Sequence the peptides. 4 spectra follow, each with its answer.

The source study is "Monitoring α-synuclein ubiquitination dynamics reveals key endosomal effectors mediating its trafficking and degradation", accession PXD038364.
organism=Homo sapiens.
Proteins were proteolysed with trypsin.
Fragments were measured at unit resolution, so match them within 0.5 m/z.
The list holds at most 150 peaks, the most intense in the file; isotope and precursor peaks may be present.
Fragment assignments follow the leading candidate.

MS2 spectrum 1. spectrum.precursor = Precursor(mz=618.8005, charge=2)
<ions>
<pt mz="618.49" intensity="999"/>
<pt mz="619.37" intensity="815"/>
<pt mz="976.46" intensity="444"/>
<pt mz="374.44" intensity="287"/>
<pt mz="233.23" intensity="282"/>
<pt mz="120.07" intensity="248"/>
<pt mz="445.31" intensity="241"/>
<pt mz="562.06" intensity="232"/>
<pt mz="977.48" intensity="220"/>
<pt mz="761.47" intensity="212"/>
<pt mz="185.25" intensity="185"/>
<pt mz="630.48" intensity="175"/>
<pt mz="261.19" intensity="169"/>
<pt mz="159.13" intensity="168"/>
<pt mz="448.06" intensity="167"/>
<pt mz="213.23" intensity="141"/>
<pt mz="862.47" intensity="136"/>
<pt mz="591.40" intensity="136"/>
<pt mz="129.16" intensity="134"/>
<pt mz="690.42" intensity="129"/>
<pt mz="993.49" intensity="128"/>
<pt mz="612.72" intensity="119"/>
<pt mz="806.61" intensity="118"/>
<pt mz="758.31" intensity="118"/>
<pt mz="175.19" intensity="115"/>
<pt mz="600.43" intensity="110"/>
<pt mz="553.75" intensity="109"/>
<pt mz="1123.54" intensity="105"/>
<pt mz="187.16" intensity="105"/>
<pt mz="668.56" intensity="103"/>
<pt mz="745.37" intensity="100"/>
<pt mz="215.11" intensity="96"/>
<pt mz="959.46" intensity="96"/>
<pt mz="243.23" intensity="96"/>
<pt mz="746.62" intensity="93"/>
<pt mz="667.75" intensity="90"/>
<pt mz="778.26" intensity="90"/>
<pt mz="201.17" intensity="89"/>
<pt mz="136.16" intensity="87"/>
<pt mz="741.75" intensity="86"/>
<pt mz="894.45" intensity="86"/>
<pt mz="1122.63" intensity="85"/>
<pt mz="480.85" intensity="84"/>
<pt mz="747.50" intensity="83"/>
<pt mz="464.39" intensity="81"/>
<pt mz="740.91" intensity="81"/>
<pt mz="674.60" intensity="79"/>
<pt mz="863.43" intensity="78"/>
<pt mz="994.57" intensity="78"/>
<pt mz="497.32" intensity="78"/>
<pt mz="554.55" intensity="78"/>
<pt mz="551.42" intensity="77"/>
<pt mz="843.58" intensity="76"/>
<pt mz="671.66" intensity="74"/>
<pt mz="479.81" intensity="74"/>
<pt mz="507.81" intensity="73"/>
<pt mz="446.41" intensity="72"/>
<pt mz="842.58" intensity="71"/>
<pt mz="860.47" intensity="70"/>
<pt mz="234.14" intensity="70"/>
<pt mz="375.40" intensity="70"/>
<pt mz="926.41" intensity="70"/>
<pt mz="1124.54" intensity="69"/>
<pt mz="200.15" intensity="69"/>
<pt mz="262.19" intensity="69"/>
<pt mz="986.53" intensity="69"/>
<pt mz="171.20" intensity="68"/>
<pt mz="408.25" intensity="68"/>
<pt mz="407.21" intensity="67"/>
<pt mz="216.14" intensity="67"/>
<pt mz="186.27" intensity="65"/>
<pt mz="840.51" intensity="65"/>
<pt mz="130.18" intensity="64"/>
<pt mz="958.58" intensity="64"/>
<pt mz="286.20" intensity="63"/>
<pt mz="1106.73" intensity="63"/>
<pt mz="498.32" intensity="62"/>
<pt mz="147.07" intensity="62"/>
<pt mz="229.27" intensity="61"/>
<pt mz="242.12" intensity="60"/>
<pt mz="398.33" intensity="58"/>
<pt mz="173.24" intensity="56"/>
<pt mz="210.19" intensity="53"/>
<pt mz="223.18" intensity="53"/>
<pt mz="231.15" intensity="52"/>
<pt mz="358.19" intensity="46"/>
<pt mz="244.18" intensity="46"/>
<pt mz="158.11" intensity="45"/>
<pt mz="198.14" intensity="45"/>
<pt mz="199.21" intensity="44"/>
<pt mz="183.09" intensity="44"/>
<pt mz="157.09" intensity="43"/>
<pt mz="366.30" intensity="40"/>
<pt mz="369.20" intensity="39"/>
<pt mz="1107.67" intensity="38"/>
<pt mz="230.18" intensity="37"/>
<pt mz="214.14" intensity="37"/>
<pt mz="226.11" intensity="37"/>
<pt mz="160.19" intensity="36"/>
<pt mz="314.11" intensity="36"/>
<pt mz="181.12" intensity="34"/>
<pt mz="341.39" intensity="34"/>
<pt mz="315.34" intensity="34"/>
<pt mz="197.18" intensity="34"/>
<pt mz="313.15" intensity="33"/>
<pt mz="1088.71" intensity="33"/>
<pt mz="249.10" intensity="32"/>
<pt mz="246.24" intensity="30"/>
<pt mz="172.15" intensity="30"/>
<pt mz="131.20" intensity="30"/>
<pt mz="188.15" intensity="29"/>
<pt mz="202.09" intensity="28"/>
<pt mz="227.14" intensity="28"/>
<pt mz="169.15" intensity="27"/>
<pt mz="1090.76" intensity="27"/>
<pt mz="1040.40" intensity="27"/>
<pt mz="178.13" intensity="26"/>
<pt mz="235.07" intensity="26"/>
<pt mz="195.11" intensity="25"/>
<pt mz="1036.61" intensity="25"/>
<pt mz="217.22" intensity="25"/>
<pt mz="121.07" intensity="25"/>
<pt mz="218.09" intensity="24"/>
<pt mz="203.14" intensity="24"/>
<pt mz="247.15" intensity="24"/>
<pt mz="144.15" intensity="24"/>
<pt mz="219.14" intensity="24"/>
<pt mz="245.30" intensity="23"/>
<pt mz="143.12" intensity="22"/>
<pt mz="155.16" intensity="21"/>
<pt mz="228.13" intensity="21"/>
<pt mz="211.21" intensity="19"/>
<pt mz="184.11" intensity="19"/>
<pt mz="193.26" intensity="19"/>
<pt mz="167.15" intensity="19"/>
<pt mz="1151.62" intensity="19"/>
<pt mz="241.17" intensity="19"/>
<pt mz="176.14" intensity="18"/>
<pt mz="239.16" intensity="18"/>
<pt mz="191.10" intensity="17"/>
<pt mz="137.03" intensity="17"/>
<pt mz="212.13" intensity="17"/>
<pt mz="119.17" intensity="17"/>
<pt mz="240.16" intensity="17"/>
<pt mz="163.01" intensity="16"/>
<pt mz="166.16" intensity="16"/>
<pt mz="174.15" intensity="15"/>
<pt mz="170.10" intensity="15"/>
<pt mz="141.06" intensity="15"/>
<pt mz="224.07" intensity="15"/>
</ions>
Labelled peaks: y1 +K 147.07, y4 +C[+125.0477]ES 591.40, y5 +V 690.42, y6 +A 761.47, y7 +T 862.47, y8 +N 976.46, y9 +F 1123.54, b2 +LF 261.19, y1-H2O 129.16, y8-NH3 959.46, b2-H2O 243.23, b3-NH3 358.19, b8-NH3 986.53, a2 233.23, imm. F 120.07, y7+i 863.43, y8+i 977.48, y9+i 1124.54
Top hit: LFNTAVC[+125.0477]ESK
Certainty: 0.90

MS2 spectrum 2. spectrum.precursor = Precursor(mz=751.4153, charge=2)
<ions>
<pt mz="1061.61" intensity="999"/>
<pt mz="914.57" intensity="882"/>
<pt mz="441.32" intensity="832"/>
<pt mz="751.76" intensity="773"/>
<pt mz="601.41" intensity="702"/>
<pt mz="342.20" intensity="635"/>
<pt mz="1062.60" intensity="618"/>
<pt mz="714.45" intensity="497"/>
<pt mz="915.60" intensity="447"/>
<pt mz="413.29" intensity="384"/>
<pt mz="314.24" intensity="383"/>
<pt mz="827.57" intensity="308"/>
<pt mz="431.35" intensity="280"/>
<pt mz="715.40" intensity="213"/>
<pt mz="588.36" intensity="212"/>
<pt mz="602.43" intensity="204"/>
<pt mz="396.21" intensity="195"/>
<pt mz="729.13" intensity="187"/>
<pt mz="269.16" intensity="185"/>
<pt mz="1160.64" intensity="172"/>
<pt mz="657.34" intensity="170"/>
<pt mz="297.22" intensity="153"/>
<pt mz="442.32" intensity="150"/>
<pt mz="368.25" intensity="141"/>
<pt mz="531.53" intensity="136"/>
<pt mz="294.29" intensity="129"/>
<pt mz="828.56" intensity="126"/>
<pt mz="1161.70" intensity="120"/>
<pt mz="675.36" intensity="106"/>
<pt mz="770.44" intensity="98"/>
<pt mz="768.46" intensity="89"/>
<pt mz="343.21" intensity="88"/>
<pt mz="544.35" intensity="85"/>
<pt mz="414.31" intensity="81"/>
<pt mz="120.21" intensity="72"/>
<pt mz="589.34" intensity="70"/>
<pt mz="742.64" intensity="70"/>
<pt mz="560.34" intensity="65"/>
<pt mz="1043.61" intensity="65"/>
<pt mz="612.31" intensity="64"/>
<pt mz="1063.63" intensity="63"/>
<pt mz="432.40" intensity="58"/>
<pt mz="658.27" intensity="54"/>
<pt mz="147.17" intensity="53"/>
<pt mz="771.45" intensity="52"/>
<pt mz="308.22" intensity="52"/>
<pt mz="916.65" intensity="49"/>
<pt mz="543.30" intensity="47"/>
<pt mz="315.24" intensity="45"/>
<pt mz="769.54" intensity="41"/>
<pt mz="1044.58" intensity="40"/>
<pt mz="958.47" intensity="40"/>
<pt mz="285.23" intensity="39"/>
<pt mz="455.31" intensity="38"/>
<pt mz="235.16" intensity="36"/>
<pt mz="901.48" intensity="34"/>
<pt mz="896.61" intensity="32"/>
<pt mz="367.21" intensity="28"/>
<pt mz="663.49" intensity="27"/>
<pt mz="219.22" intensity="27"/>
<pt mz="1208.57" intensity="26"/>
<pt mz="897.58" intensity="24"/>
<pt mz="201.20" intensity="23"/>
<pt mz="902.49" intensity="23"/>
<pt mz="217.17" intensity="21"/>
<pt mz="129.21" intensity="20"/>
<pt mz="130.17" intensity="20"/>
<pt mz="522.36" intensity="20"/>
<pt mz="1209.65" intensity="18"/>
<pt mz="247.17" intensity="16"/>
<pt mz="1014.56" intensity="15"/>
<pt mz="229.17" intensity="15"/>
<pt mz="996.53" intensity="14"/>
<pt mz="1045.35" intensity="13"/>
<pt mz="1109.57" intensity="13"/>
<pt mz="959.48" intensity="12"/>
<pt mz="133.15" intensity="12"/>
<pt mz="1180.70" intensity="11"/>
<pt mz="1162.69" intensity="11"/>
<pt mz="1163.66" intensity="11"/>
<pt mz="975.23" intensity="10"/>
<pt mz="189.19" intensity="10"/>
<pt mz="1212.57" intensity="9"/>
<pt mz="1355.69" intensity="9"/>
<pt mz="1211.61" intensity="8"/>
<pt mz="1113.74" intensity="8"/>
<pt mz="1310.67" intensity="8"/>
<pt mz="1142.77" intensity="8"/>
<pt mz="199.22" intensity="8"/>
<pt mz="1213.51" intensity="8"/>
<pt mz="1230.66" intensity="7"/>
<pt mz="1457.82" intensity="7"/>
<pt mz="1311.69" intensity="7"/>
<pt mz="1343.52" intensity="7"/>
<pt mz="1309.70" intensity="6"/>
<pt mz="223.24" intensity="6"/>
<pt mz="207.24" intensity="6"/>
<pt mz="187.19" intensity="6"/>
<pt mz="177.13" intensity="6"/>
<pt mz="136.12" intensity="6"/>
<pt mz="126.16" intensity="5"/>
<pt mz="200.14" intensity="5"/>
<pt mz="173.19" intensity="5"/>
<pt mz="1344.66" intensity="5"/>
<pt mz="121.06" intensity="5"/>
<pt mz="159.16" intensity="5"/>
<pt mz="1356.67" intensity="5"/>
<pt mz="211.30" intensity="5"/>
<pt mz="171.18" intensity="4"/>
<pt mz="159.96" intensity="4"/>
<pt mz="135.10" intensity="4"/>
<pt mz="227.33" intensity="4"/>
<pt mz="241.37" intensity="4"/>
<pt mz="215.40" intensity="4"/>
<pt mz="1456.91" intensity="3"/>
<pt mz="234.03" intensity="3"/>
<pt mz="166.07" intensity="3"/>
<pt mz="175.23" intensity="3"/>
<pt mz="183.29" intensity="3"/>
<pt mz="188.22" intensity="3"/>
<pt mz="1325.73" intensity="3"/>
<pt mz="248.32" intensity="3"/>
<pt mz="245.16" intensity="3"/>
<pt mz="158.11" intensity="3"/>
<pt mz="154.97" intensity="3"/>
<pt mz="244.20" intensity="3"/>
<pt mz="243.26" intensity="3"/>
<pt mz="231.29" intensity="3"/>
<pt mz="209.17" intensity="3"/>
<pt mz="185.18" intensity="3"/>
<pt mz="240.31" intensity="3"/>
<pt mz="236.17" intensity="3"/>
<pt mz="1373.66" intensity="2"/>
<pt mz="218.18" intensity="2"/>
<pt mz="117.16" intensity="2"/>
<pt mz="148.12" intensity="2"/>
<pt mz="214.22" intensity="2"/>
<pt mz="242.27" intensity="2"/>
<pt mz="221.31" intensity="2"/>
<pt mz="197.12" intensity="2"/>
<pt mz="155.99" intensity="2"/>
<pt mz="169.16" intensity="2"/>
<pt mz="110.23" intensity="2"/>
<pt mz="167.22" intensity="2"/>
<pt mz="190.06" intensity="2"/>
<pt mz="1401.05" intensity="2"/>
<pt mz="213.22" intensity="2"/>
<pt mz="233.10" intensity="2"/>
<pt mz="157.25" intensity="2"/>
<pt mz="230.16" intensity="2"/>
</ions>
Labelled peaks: y1 +K 147.17, y2 +F 294.29, y3 +H 431.35, y4 +L 544.35, y5 +G 601.41, y6 +I 714.45, y7 +L 827.57, y8 +S 914.57, y9 +F 1061.61, y9(2+) 531.53, y10 +V 1160.64, b2 +C[+125.0477]L 342.20, b3 +V 441.32, b4 +F 588.36, b5 +S 675.36, b7 +LI 901.48, b8 +G 958.47, b10 +LH 1208.57, y8-H2O 896.61, b5-H2O 657.34, b6-H2O 770.44, a1 201.20, a2 314.24, a3 413.29, a4 560.34, parent-H2O(2+) 742.64, imm. F 120.21, y3+i 432.40, b3+i 442.32, b4+i 589.34, y5+i 602.43, b5-H2O+i 658.27, y6+i 715.40, y7+i 828.56, b7+i 902.49, y8+i 915.60, b8+i 959.48, y9+i 1062.60, y10+i 1161.70, b10+i 1209.65
Top hit: C[+125.0477]LVFSLIGLHFK
Certainty: 0.90

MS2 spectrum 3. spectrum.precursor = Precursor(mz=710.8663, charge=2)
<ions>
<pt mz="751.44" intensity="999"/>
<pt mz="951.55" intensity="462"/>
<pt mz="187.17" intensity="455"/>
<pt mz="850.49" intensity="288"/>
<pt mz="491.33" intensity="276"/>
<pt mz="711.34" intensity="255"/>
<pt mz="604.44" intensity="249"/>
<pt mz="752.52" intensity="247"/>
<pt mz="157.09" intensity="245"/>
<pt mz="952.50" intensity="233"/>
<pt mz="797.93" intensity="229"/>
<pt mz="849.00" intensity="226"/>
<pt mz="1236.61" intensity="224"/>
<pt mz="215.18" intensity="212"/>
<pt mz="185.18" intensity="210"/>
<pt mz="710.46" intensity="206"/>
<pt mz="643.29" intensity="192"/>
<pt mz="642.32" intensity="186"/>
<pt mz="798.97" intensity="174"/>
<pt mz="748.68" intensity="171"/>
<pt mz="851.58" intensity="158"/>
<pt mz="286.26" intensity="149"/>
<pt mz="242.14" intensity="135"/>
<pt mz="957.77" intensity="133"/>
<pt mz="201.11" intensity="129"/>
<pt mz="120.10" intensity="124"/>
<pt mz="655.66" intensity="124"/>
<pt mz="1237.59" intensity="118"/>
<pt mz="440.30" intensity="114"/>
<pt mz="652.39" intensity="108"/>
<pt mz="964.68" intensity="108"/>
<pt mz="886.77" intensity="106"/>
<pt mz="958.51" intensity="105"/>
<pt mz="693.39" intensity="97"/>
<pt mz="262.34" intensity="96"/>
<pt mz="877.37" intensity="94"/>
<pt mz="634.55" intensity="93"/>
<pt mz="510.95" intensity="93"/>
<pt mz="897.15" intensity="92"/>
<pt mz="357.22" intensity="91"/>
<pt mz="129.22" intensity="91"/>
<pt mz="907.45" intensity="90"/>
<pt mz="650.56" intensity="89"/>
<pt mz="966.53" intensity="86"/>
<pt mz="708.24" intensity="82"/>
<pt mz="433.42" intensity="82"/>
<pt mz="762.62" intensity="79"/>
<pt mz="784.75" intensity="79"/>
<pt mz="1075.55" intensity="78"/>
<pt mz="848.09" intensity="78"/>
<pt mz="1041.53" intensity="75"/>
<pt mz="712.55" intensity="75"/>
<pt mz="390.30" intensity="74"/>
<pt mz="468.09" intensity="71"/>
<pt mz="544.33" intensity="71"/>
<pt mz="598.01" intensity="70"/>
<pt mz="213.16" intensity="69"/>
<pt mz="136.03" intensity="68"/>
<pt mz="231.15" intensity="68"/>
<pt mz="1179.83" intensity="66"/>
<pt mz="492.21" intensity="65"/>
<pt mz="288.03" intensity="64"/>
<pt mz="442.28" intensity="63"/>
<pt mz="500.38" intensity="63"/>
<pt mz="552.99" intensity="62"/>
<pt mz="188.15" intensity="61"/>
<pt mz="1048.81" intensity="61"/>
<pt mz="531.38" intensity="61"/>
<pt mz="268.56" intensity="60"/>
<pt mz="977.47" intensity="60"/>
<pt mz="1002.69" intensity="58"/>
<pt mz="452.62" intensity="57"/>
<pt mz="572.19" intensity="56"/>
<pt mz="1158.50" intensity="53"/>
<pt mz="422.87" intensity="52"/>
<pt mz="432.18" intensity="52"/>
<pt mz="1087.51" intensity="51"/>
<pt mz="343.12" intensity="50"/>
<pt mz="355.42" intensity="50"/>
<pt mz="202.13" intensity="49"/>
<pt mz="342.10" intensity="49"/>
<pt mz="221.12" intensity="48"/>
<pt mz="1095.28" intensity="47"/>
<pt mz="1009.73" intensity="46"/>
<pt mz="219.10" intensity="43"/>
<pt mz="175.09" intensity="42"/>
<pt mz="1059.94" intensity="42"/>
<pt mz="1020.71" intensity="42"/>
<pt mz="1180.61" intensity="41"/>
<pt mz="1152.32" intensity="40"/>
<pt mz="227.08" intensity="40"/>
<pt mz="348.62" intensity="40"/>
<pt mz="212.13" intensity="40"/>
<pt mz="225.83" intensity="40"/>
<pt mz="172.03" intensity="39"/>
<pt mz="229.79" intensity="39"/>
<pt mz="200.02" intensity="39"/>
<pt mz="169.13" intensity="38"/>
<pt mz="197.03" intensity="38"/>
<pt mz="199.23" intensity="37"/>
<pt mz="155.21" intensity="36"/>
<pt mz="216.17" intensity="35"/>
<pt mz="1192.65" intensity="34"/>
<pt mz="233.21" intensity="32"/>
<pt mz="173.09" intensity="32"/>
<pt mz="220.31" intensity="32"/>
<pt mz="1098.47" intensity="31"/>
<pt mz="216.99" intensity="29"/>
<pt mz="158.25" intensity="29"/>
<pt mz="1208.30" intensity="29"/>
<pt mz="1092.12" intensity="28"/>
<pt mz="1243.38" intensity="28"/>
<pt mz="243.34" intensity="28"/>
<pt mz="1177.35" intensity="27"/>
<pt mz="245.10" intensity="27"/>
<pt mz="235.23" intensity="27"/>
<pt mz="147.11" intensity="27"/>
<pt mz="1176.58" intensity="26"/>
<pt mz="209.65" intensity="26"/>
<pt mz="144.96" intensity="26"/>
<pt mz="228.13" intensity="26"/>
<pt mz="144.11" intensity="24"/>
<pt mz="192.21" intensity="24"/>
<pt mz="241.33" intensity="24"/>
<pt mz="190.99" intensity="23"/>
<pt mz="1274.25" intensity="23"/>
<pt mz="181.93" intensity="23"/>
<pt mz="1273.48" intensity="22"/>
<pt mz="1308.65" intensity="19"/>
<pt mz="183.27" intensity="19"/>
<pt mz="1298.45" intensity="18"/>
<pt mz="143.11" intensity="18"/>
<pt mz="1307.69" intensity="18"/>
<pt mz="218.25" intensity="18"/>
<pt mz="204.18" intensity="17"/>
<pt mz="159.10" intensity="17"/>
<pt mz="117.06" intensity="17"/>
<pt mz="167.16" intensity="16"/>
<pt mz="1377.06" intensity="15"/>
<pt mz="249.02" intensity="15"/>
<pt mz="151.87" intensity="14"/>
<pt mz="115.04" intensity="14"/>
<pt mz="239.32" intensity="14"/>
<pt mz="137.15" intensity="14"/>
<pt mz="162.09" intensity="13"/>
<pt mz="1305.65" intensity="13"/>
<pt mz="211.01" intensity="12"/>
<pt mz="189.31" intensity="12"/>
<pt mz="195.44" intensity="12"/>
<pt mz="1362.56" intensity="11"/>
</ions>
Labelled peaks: y1 +R 175.09, y4 +GAS 390.30, y5 +T 491.33, y6 +I 604.44, y7 +F 751.44, y8 +V 850.49, y9 +T 951.55, y11 +GC[+125.0477] 1236.61, b2 +LA 185.18, b3 +G 242.14, y2-NH3 245.10, b2-H2O 167.16, b6-H2O 652.39, a4 442.28, a6 642.32, y1-H2O or a2 157.09, imm. F 120.10, y5+i 492.21, y7+i 752.52, y8+i 851.58, y9+i 952.50, y11+i 1237.59
Top hit: LAGC[+125.0477]TVFITGASR
Certainty: 0.90

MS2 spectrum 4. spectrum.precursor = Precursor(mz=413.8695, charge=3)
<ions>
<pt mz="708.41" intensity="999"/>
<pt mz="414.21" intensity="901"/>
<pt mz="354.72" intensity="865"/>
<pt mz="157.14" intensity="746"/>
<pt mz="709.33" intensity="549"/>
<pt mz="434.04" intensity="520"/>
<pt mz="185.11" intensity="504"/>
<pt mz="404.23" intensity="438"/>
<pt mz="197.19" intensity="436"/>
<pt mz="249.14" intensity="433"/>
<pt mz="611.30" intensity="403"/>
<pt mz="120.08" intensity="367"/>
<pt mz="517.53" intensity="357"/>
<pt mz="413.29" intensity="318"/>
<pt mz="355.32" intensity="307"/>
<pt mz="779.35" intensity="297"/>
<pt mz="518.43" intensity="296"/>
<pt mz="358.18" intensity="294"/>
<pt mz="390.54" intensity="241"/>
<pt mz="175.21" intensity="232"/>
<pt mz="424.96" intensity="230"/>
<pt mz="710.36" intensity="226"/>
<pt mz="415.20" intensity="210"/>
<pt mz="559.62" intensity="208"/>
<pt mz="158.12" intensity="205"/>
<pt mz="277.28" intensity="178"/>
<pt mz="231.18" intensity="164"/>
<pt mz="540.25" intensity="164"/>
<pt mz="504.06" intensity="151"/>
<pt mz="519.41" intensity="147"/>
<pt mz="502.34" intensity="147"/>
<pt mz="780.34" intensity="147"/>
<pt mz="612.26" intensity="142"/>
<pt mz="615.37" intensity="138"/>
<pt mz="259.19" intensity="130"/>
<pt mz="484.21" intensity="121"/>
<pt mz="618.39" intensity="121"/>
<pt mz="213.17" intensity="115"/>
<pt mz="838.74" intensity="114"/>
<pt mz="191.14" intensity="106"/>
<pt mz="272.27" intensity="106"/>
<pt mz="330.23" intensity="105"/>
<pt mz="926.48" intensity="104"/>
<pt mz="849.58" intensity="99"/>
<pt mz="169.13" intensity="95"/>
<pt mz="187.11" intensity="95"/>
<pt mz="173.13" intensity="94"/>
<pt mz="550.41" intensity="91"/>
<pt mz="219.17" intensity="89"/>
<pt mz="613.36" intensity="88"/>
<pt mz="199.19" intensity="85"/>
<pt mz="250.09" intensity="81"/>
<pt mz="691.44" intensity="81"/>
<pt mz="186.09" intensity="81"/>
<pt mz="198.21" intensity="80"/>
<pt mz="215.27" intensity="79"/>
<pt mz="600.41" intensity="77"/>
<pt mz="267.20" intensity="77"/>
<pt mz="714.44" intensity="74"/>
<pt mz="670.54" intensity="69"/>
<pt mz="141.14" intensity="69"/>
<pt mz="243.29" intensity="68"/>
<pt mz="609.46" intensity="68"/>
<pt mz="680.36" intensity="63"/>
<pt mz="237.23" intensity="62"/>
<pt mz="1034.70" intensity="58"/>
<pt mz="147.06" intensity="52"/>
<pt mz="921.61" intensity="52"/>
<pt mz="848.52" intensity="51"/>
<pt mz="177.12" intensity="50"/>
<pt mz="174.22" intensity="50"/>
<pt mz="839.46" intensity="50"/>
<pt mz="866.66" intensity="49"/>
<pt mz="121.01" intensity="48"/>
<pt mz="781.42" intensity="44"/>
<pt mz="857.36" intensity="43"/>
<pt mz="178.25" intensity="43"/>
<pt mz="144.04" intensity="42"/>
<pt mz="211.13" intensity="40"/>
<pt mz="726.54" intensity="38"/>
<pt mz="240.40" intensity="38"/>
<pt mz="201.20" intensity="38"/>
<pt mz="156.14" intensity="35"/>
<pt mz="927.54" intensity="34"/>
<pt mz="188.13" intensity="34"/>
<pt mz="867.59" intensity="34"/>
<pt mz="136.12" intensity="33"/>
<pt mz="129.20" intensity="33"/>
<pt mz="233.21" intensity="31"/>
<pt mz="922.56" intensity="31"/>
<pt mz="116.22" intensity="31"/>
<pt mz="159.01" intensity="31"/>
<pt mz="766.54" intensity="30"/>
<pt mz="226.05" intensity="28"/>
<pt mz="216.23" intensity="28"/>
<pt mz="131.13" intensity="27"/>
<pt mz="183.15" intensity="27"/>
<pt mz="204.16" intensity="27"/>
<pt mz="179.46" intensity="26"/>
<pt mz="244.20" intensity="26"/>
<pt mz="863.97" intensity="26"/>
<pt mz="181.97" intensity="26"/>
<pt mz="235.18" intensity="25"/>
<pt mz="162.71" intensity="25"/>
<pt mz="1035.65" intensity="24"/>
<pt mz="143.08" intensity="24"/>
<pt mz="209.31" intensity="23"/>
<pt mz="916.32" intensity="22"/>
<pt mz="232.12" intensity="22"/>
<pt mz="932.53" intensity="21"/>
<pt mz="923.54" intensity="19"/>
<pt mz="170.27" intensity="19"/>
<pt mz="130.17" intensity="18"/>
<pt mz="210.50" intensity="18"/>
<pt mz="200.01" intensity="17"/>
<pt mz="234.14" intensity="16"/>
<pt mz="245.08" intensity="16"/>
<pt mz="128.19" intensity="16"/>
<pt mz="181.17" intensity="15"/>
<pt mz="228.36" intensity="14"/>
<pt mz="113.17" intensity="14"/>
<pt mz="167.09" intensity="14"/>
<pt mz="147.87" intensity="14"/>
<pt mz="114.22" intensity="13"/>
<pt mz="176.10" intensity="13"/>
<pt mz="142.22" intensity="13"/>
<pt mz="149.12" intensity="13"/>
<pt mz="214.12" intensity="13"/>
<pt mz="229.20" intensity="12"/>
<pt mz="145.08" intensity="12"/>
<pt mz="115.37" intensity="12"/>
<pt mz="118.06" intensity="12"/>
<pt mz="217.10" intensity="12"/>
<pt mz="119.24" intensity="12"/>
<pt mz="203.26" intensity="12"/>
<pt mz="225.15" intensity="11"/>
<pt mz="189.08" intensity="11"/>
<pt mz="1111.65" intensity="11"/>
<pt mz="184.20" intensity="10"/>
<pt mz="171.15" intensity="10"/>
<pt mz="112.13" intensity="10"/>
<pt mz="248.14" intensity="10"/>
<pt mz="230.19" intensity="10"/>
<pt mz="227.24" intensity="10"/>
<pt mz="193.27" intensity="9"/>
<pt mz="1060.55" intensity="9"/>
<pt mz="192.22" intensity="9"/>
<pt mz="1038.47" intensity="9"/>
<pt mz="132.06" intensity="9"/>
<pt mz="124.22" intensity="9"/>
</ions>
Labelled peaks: y1 +R 175.21, y3 +C[+125.0477]H 540.25, y4 +A 611.30, y5 +P 708.41, y5(2+) 354.72, y6 +A 779.35, y7 +F 926.48, b2 +AL 185.11, a2 or y1-H2O 157.14, y6(2+) or y9(3+) 390.54, imm. F 120.08, y4+i 612.26, y5+i 709.33, y6+i 780.34, y7+i 927.54
Top hit: ALEFAPAC[+125.0477]HR
Certainty: 0.90